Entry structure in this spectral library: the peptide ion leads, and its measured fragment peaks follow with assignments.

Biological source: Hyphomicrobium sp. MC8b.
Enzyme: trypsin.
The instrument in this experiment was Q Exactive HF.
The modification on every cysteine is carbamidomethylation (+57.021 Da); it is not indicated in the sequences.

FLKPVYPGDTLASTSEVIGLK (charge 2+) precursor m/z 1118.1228
#1 mass=169.133 | i=26 | id=internal-PV-CO
#2 mass=197.129 | i=51 | id=internal-PV
#3 mass=212.808 | i=17
#4 mass=226.155 | i=6 | id=internal-KP
#5 mass=233.165 | i=32 | id=a2
#6 mass=242.186 | i=15 | id=y2-H2O
#7 mass=247.144 | i=5
#8 mass=261.159 | i=8 | id=b2
#9 mass=270.107 | i=7 | id=internal-PGD
#10 mass=307.211 | i=5
#11 mass=317.219 | i=26 | id=y3
#12 mass=325.225 | i=6 | id=internal-KPV
#13 mass=353.149 | i=5
#14 mass=360.193 | i=37 | id=internal-PVY
#15 mass=430.300 | i=17 | id=y4
#16 mass=443.268 | i=5
#17 mass=484.236 | i=5
#18 mass=488.287 | i=28 | id=internal-KPVY
#19 mass=529.370 | i=8 | id=y5
#20 mass=552.318 | i=5
#21 mass=557.255 | i=6
#22 mass=585.372 | i=7 | id=b5
#23 mass=629.281 | i=5
#24 mass=658.417 | i=6 | id=y6
#25 mass=725.346 | i=6
#26 mass=743.371 | i=6
#27 mass=744.396 | i=7 | id=y15^2
#28 mass=745.448 | i=7 | id=y7
#29 mass=748.439 | i=21 | id=b6
#30 mass=825.936 | i=7 | id=y16^2
#31 mass=941.417 | i=13
#32 mass=959.446 | i=8
#33 mass=988.049 | i=9 | id=y19^2
#34 mass=1004.554 | i=19 | id=y10
#35 mass=1030.504 | i=5
#36 mass=1058.509 | i=15
#37 mass=1059.485 | i=6
#38 mass=1171.581 | i=7
#39 mass=1182.613 | i=6
#40 mass=1218.685 | i=24 | id=y12
#41 mass=1230.604 | i=6
#42 mass=1264.726 | i=5
#43 mass=1390.744 | i=9 | id=y14
#44 mass=1469.759 | i=6 | id=y15-H2O
#45 mass=1487.797 | i=100 | id=y15
#46 mass=1650.842 | i=23 | id=y16
#47 mass=1847.008 | i=27 | id=y18
#48 mass=1847.957 | i=32
Posterior probability: 99%

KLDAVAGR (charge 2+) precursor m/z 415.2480
#1 mass=66.651 | i=2
#2 mass=70.066 | i=5
#3 mass=72.081 | i=3 | id=immonium V
#4 mass=73.047 | i=2
#5 mass=84.081 | i=100 | id=immonium K-NH3
#6 mass=86.097 | i=9 | id=immonium L/I
#7 mass=91.058 | i=11
#8 mass=101.108 | i=5 | id=a1
#9 mass=102.092 | i=2
#10 mass=110.072 | i=2
#11 mass=112.087 | i=6 | id=immonium R-NH3
#12 mass=115.086 | i=2
#13 mass=129.102 | i=61
#14 mass=129.113 | i=3 | id=immonium R
#15 mass=158.092 | i=7 | id=y1-NH3
#16 mass=175.119 | i=12 | id=y1
#17 mass=197.165 | i=10
#18 mass=212.707 | i=6
#19 mass=212.732 | i=3
#20 mass=215.114 | i=3 | id=y2-NH3
#21 mass=224.176 | i=3 | id=b2-H2O
#22 mass=286.147 | i=9 | id=y3-NH3
#23 mass=300.154 | i=5 | id=internal-LDA
#24 mass=303.178 | i=7 | id=y3
#25 mass=320.885 | i=6
#26 mass=338.894 | i=6
#27 mass=344.975 | i=19
#28 mass=402.247 | i=3 | id=y4
#29 mass=473.282 | i=26 | id=y5
#30 mass=588.310 | i=26 | id=y6
#31 mass=673.340 | i=2
#32 mass=701.394 | i=9 | id=y7
Posterior probability: 99%

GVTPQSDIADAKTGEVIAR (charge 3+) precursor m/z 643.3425
#1 mass=136.076 | i=4
#2 mass=143.118 | i=5
#3 mass=145.097 | i=17
#4 mass=157.097 | i=21 | id=b2
#5 mass=157.133 | i=5
#6 mass=167.118 | i=3
#7 mass=169.134 | i=4
#8 mass=171.113 | i=10
#9 mass=173.092 | i=30
#10 mass=175.118 | i=30 | id=y1
#11 mass=181.096 | i=3
#12 mass=185.128 | i=11
#13 mass=187.071 | i=5
#14 mass=196.144 | i=15
#15 mass=197.129 | i=6
#16 mass=198.123 | i=5
#17 mass=200.139 | i=6
#18 mass=214.155 | i=12
#19 mass=216.097 | i=6
#20 mass=226.119 | i=27
#21 mass=258.146 | i=6 | id=b3
#22 mass=283.138 | i=3
#23 mass=286.175 | i=6
#24 mass=297.154 | i=4
#25 mass=305.138 | i=3
#26 mass=313.151 | i=4 | id=internal-PQS
#27 mass=331.126 | i=4 | id=internal-QSD
#28 mass=400.254 | i=4
#29 mass=428.177 | i=16 | id=internal-PQSD
#30 mass=458.309 | i=10 | id=y4
#31 mass=463.776 | i=4 | id=y9-H2O^2
#32 mass=472.781 | i=5 | id=y9^2
#33 mass=513.268 | i=4
#34 mass=531.287 | i=11
#35 mass=612.293 | i=4
#36 mass=629.315 | i=100
#37 mass=645.353 | i=4
#38 mass=699.378 | i=15
#39 mass=714.378 | i=4 | id=y14-H2O^2
#40 mass=723.378 | i=4 | id=y14^2
#41 mass=744.342 | i=11
#42 mass=745.420 | i=52 | id=y7
#43 mass=758.414 | i=6
#44 mass=778.905 | i=4 | id=y15-NH3^2
#45 mass=835.938 | i=5 | id=y16^2
#46 mass=873.511 | i=11 | id=y8
#47 mass=916.487 | i=16
#48 mass=930.403 | i=37
#49 mass=944.555 | i=26 | id=y9
#50 mass=1001.445 | i=50
#51 mass=1027.515 | i=12
#52 mass=1044.550 | i=18
#53 mass=1059.582 | i=19 | id=y10
#54 mass=1069.558 | i=4
#55 mass=1114.528 | i=5
#56 mass=1130.616 | i=28 | id=y11
#57 mass=1243.695 | i=10 | id=y12
#58 mass=1445.747 | i=16 | id=y14
Posterior probability: 99%

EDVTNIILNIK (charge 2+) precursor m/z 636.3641
#1 mass=102.055 | i=23 | id=a1
#2 mass=110.072 | i=19
#3 mass=120.081 | i=56
#4 mass=129.102 | i=45 | id=y1-H2O
#5 mass=130.066 | i=7
#6 mass=130.086 | i=25 | id=y1-NH3
#7 mass=136.075 | i=10
#8 mass=143.083 | i=5
#9 mass=143.118 | i=7
#10 mass=147.112 | i=43 | id=y1
#11 mass=155.081 | i=6
#12 mass=159.092 | i=19
#13 mass=173.129 | i=12 | id=internal-VT-CO
#14 mass=175.118 | i=24
#15 mass=181.061 | i=19
#16 mass=183.113 | i=15 | id=internal-VT-H2O
#17 mass=185.165 | i=16
#18 mass=187.107 | i=12 | id=internal-DV-CO
#19 mass=197.129 | i=5
#20 mass=198.087 | i=5 | id=internal-TN-H2O
#21 mass=199.071 | i=45
#22 mass=199.181 | i=18 | id=internal-II-CO
#23 mass=200.139 | i=39 | id=internal-NI-CO
#24 mass=201.123 | i=23 | id=internal-VT
#25 mass=212.312 | i=15
#26 mass=215.103 | i=5 | id=internal-DV
#27 mass=216.097 | i=50 | id=internal-TN
#28 mass=217.082 | i=21 | id=a2
#29 mass=226.120 | i=5
#30 mass=227.066 | i=61 | id=b2-H2O
#31 mass=227.175 | i=22 | id=internal-II
#32 mass=228.134 | i=73 | id=internal-NI
#33 mass=245.076 | i=100 | id=b2
#34 mass=260.196 | i=38 | id=y2
#35 mass=280.130 | i=15
#36 mass=284.159 | i=5
#37 mass=297.072 | i=6
#38 mass=298.140 | i=39
#39 mass=324.193 | i=4
#40 mass=326.135 | i=18 | id=b3-H2O
#41 mass=329.180 | i=38 | id=internal-TNI
#42 mass=341.217 | i=73 | id=internal-NII
#43 mass=344.144 | i=11 | id=b3
#44 mass=357.214 | i=28 | id=y3-NH3
#45 mass=374.239 | i=62 | id=y3
#46 mass=397.244 | i=12
#47 mass=409.170 | i=32
#48 mass=426.309 | i=5
#49 mass=427.179 | i=23 | id=b4-H2O
#50 mass=442.267 | i=16 | id=internal-TNII
#51 mass=454.303 | i=21 | id=internal-NIIL
#52 mass=470.299 | i=6 | id=y4-NH3
#53 mass=487.323 | i=80 | id=y4
#54 mass=496.201 | i=5
#55 mass=524.200 | i=14
#56 mass=533.289 | i=5
#57 mass=600.407 | i=67 | id=y5
#58 mass=652.366 | i=6
#59 mass=655.302 | i=6
#60 mass=683.327 | i=5
#61 mass=713.492 | i=32 | id=y6
#62 mass=827.538 | i=26 | id=y7
#63 mass=928.578 | i=32 | id=y8
#64 mass=929.599 | i=6
Posterior probability: 99%

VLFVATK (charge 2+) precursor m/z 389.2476
#1 mass=55.055 | i=7
#2 mass=70.066 | i=4
#3 mass=72.081 | i=100 | id=immonium V
#4 mass=84.045 | i=1
#5 mass=84.081 | i=11 | id=immonium K-NH3
#6 mass=86.097 | i=76 | id=immonium L/I
#7 mass=90.914 | i=1
#8 mass=101.108 | i=1 | id=immonium K
#9 mass=102.055 | i=2
#10 mass=120.081 | i=23 | id=immonium F
#11 mass=129.102 | i=17 | id=y1-H2O
#12 mass=130.086 | i=6 | id=y1-NH3
#13 mass=147.113 | i=20 | id=y1
#14 mass=158.092 | i=1
#15 mass=173.092 | i=4 | id=internal-AT
#16 mass=175.119 | i=13
#17 mass=185.165 | i=51 | id=a2
#18 mass=212.952 | i=4
#19 mass=213.160 | i=10 | id=b2
#20 mass=215.139 | i=2
#21 mass=219.149 | i=17 | id=internal-FV-CO
#22 mass=230.150 | i=8 | id=y2-H2O
#23 mass=233.164 | i=5 | id=internal-LF-CO
#24 mass=247.145 | i=18 | id=internal-FV
#25 mass=248.162 | i=24 | id=y2
#26 mass=259.141 | i=1
#27 mass=261.159 | i=10 | id=internal-LF
#28 mass=301.187 | i=7 | id=y3-H2O
#29 mass=318.180 | i=6 | id=internal-FVA
#30 mass=319.197 | i=27 | id=y3
#31 mass=345.226 | i=1
#32 mass=360.228 | i=2 | id=b3
#33 mass=372.232 | i=1
#34 mass=418.267 | i=10 | id=y4
#35 mass=565.335 | i=16 | id=y5
#36 mass=566.345 | i=1
#37 mass=678.415 | i=2 | id=y6
Posterior probability: 99%